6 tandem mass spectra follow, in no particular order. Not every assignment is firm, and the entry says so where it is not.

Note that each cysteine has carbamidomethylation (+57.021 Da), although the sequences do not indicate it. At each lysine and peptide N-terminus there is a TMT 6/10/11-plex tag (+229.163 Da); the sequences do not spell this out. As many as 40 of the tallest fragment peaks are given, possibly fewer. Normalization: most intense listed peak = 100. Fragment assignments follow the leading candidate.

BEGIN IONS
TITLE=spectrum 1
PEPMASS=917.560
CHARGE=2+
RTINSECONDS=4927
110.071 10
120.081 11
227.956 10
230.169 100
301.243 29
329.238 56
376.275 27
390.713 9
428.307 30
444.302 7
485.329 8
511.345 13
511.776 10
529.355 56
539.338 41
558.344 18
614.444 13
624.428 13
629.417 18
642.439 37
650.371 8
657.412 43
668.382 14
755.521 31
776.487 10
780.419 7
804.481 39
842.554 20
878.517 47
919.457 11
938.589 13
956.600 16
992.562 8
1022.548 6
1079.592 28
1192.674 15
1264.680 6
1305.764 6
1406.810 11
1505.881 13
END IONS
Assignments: 376.275 is y1 +K; 539.338 is y2 +Y; 668.382 is y3 +Q[+0.9840]; 878.517 is y5 +PL; 992.562 is y6 +N; 1079.592 is y7 +S; 1192.674 is y8 +I; 1305.764 is y9 +I; 1406.810 is y10 +T; 1505.881 is y11 +V; 329.238 is b1 +V; 428.307 is b2 +V; 529.355 is b3 +T; 642.439 is b4 +I; 755.521 is b5 +I; 842.554 is b6 +S; 956.600 is b7 +N; 650.371 is y3-H2O; 511.345 is b3-H2O; 624.428 is b4-H2O; 938.589 is b7-H2O; 301.243 is a1; 614.444 is a4; 230.169 is whole tag
Leading candidate: VVTIISNPLQ[+0.9840]YK (confidence 99%)

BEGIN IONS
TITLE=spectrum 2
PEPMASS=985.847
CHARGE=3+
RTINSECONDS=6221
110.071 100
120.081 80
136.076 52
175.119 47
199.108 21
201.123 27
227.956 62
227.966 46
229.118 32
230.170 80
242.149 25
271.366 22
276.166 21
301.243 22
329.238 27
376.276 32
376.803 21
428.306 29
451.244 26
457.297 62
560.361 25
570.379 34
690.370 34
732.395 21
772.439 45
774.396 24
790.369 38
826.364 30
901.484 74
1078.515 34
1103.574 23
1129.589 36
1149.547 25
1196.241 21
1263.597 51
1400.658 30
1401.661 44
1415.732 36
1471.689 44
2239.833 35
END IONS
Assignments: 175.119 is y1 +R; 1078.515 is y9; 1149.547 is y10 +A; 1263.597 is y11 +N; 1400.658 is y12 +H; 1471.689 is y13 +A; 457.297 is b3 +AGV; 570.379 is b4 +L; 772.439 is b6 +SD; 901.484 is b7 +E; 1129.589 is b9 +ID; 201.123 is int. LS; 229.118 is int. ID; 242.149 is int. LGA; 110.071 is immonium H; 120.081 is immonium F; 230.170 is whole tag; 1401.661 is y12 iso1
Leading candidate: AGVLSDEIDLGALAHNAAEQAEEFVR via the M+1 peak (confidence 90%)

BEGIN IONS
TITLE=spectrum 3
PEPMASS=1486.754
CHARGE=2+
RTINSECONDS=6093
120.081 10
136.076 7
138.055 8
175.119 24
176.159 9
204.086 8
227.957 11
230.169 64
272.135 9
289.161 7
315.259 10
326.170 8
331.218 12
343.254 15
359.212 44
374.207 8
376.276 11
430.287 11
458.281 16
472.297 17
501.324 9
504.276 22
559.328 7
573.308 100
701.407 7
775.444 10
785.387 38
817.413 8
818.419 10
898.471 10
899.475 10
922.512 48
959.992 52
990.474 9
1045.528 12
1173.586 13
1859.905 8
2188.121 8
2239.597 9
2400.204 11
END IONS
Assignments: 175.119 is y1 +R; 289.161 is y2 +N; 775.444 is y6; 922.512 is y7 +F; 1859.905 is y15; 359.212 is b1 +E; 458.281 is b2 +V; 573.308 is b3 +D; 785.387 is b5 +PD; 898.471 is b6 +I; 272.135 is y2-NH3; 331.218 is a1; 430.287 is a2; 326.170 is int. PDI; 374.207 is int. PYL; 120.081 is immonium F; 136.076 is immonium Y; 230.169 is whole tag; 899.475 is b6 iso1
Leading candidate: EVDPDILTGYNINNFDFPYLLNR via the M+1 peak (confidence 75%); else none of these (confidence 25%)

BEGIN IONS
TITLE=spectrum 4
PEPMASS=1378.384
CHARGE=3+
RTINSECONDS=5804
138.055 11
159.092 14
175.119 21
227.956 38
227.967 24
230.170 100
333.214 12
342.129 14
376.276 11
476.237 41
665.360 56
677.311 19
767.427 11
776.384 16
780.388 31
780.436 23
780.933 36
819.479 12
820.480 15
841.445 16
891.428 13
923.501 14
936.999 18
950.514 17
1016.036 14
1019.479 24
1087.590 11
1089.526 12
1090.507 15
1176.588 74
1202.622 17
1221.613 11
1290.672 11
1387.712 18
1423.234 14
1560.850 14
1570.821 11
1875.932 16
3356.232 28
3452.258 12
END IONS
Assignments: 175.119 is y1 +R; 665.360 is y5; 780.388 is y6 +D; 1176.588 is y10; 476.237 is b2 +MD; 677.311 is b4 +NS; 776.384 is b5 +V; 1019.479 is b7 +NQ[+0.9840]; 1090.507 is b8 +A; 1560.850 is b10 +LK; 780.933 is b10++; 936.999 is b13++ +PSQ; 333.214 is a1; 159.092 is immonium W; 230.170 is whole tag
Leading candidate: MDNSVNQ[+0.9840]ALKPSQWLSGSQLEAIPALDDFTIER (confidence 50%); else MDNSVN[+0.9840]QALKPSQWLSGSQLEAIPALDDFTIER (confidence 40%)

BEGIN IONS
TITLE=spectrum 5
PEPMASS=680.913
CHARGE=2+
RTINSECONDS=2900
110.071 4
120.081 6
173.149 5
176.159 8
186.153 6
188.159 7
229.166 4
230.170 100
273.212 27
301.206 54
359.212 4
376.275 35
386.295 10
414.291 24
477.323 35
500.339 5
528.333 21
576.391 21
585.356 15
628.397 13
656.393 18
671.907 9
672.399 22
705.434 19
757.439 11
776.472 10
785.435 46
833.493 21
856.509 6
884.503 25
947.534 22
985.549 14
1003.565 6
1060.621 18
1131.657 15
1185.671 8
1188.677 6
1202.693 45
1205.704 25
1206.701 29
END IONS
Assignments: 376.275 is y1 +K; 477.323 is y2 +T; 576.391 is y3 +V; 705.434 is y4 +E; 776.472 is y5 +A; 833.493 is y6 +G; 947.534 is y7 +N; 1060.621 is y8 +L; 301.206 is b1 +A; 414.291 is b2 +L; 528.333 is b3 +N; 585.356 is b4 +G; 656.393 is b5 +A; 785.435 is b6 +E; 884.503 is b7 +V; 985.549 is b8 +T; 273.212 is a1; 386.295 is a2; 500.339 is a3; 628.397 is a5; 757.439 is a6; 856.509 is a7; 671.907 is prec-H2O++; 672.399 is prec-NH3++; 230.170 is whole tag
Leading candidate: ALNGAEVTK (confidence 99%)

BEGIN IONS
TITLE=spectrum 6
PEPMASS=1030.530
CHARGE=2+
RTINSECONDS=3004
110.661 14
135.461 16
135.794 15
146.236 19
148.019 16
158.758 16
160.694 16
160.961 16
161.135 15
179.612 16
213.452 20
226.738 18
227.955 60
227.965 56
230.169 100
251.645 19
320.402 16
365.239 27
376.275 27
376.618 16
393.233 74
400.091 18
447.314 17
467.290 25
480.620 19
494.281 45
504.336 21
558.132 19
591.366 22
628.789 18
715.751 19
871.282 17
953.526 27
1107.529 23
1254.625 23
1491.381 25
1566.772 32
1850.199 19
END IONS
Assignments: 376.275 is y1 +K; 447.314 is y2 +A; 504.336 is y3 +G; 591.366 is y4 +S; 953.526 is y7 +TFN; 393.233 is b1 +Y; 494.281 is b2 +T; 365.239 is a1; 230.169 is whole tag
Leading candidate: YTPSQQGDTFNSGAK via the M+1 peak (confidence 90%); else YTPSQQ[+0.9840]GDTFNSGAK (confidence 10%)

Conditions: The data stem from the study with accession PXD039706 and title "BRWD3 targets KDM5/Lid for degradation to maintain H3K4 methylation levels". The sample was taken from Drosophila melanogaster. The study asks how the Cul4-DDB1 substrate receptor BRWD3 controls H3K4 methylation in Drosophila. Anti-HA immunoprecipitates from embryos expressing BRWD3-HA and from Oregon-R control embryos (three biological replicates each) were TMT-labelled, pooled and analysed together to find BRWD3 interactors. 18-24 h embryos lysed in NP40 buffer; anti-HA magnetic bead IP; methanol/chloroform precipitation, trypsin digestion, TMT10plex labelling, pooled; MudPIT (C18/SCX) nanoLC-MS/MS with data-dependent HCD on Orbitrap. Sample details: material: embryos; time: 18-24 h after egg laying; extract: anti-HA immunoprecipitation; mixed conditions: BRWD3-HA IP and Oregon-R control IP, 3 replicates each. Proteolysis: trypsin. Measured on Orbitrap Fusion (HCD).